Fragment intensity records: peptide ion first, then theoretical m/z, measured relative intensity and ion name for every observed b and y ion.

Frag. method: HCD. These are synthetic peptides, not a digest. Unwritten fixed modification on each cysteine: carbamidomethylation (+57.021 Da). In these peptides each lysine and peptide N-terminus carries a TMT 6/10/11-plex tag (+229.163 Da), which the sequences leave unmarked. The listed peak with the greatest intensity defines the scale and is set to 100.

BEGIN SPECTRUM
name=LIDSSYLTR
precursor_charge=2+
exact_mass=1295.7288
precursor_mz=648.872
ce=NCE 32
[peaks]
175.12[46] "y1"
276.17[6] "y2"
343.25[40] "b1"
389.25[3] "y3"
456.34[16] "b2"
552.31[3] "y4"
571.37[79] "b3"
639.35[7] "y5"
658.40[7] "b4"
726.38[100] "y6"
745.43[33] "b5"
841.41[26] "y7"
908.49[51] "b6"
954.49[51] "y8"
1021.58[31] "b7"
1122.62[19] "b8"
END SPECTRUM

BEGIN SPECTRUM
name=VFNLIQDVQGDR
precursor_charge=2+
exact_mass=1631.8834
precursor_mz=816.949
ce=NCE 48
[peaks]
175.12[100] "y1"
290.15[8] "y2"
329.24[79] "b1"
347.17[12] "y3"
475.23[7] "y4"
476.31[38] "b2"
574.29[55] "y5"
590.35[91] "b3"
689.32[6] "y6"
703.43[34] "b4"
816.52[7] "b5"
817.38[2] "y7"
930.46[4] "y8"
944.58[2] "b6"
1043.55[2] "y9"
1059.60[3] "b7"
1157.59[2] "y10"
1304.66[1] "y11"
END SPECTRUM

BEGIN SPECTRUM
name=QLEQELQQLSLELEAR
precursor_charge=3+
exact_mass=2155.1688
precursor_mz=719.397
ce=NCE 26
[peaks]
175.12[6] "y1"
246.16[12] "y2"
358.23[3] "b1"
375.20[13] "y3"
465.77[1] "y8++"
471.31[9] "b2"
488.28[19] "y4"
529.80[3] "y9++"
593.82[3] "y10++"
600.36[22] "b3"
617.33[33] "y5"
650.37[2] "y11++"
714.89[2] "y12++"
728.41[24] "b4"
730.41[31] "y6"
817.44[100] "y7"
857.46[89] "b5"
930.53[43] "y8"
970.54[50] "b6"
1058.58[35] "y9"
1098.60[26] "b7"
1186.64[19] "y10"
1226.66[9] "b8"
1299.73[3] "y11"
END SPECTRUM

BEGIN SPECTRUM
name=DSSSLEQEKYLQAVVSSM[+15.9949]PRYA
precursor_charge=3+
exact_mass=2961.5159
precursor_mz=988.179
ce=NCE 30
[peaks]
345.20[75] "b1"
506.27[25] "y4"
731.89[75] "b9++"
813.42[75] "b10++"
848.42[25] "b6"
869.97[100] "b11++"
926.44[25] "y8"
929.51[25] "y14++"
934.00[100] "b12++"
969.51[100] "b13++"
1019.05[75] "b14++"
1068.58[50] "b15++"
END SPECTRUM

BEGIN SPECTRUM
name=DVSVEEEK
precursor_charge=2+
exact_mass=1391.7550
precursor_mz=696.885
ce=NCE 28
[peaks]
345.20[100] "b1"
376.28[67] "y1"
444.27[61] "b2"
505.32[43] "y2"
531.30[48] "b3"
630.37[37] "b4"
634.36[48] "y3"
759.41[52] "b5"
763.40[45] "y4"
862.47[19] "y5"
888.45[32] "b6"
949.50[59] "y6"
1017.49[28] "b7"
1048.57[37] "y7"
END SPECTRUM

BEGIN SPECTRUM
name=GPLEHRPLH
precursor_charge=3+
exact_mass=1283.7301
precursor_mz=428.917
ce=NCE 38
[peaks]
156.08[100] "y1"
269.16[8] "y2"
287.19[71] "b1"
330.19[10] "y5++"
366.21[12] "y3"
384.24[6] "b2"
460.27[10] "b6++"
497.33[29] "b3"
508.80[8] "b7++"
522.31[21] "y4"
565.34[7] "b8++"
626.37[37] "b4"
659.37[17] "y5"
763.43[5] "b5"
788.42[7] "y6"
END SPECTRUM

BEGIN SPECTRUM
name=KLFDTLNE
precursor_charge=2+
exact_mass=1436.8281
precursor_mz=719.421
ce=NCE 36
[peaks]
148.06[2] "y1"
262.10[11] "y2"
481.81[100] "b4++"
532.33[43] "b5++"
587.43[8] "b1"
588.87[25] "b6++"
645.89[21] "b7++"
700.51[3] "b2"
847.58[2] "b3"
962.61[9] "b4"
1063.66[6] "b5"
1176.74[2] "b6"
END SPECTRUM

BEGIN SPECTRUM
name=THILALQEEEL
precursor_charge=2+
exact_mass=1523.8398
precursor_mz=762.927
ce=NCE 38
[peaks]
132.10[9] "y1"
261.14[2] "y2"
331.22[7] "b1"
383.24[100] "b5++"
439.79[14] "b6++"
468.28[59] "b2"
503.82[14] "b7++"
568.34[11] "b8++"
581.36[51] "b3"
632.86[2] "b9++"
694.44[40] "b4"
765.48[54] "b5"
878.57[25] "b6"
1006.62[6] "b7"
1135.67[2] "b8"
END SPECTRUM

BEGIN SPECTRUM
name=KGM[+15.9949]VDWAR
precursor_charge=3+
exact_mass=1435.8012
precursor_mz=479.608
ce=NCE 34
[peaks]
175.12[53] "y1"
246.16[2] "y2"
294.22[11] "b1++"
322.73[6] "b2++"
396.25[6] "b3++"
432.24[100] "y3"
445.78[4] "b4++"
503.29[66] "b5++"
547.26[4] "y4"
596.33[17] "b6++"
631.85[11] "b7++"
646.33[6] "y5"
END SPECTRUM

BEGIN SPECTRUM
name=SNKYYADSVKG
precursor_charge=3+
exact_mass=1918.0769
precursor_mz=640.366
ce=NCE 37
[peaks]
317.20[7] "b1"
394.76[14] "b3++"
431.25[5] "b2"
433.30[26] "y2"
476.29[23] "b4++"
532.37[9] "y3"
557.82[26] "b5++"
593.34[16] "b6++"
619.40[66] "y4"
650.85[100] "b7++"
694.37[27] "b8++"
734.42[22] "y5"
743.90[12] "b9++"
744.93[7] "y9++"
788.50[3] "b3"
801.95[8] "y10++"
805.46[28] "y6"
951.57[3] "b4"
968.53[18] "y7"
1114.63[4] "b5"
1131.59[9] "y8"
1185.67[2] "b6"
1300.69[9] "b7"
1387.73[3] "b8"
1486.79[4] "b9"
1602.89[1] "y10"
END SPECTRUM

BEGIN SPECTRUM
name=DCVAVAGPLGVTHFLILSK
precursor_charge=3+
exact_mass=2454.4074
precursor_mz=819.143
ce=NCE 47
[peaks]
345.20[21] "b1"
376.28[34] "y1"
463.31[47] "y2"
505.23[31] "b2"
576.39[39] "y3"
604.30[49] "b3"
675.33[100] "b4"
689.48[19] "y4"
774.40[64] "b5"
802.56[16] "y5"
845.44[40] "b6"
902.46[64] "b7"
949.63[8] "y6"
1112.60[4] "b9"
1169.62[8] "b10"
1268.69[3] "b11"
END SPECTRUM

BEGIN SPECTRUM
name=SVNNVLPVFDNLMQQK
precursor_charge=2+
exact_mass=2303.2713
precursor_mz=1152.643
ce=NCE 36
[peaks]
317.20[32] "b1"
376.28[37] "y1"
416.27[23] "b2"
504.33[29] "y2"
530.31[27] "b3"
632.39[29] "y3"
644.36[100] "b4"
724.89[1] "y10++"
743.42[98] "b5"
763.43[23] "y4"
856.51[68] "b6"
876.52[9] "y5"
953.56[2] "b7"
990.56[21] "y6"
1052.63[6] "b8"
1105.59[5] "y7"
1252.66[7] "y8"
1314.73[3] "b10"
1351.72[1] "y9"
1448.78[15] "y10"
1561.86[3] "y11"
END SPECTRUM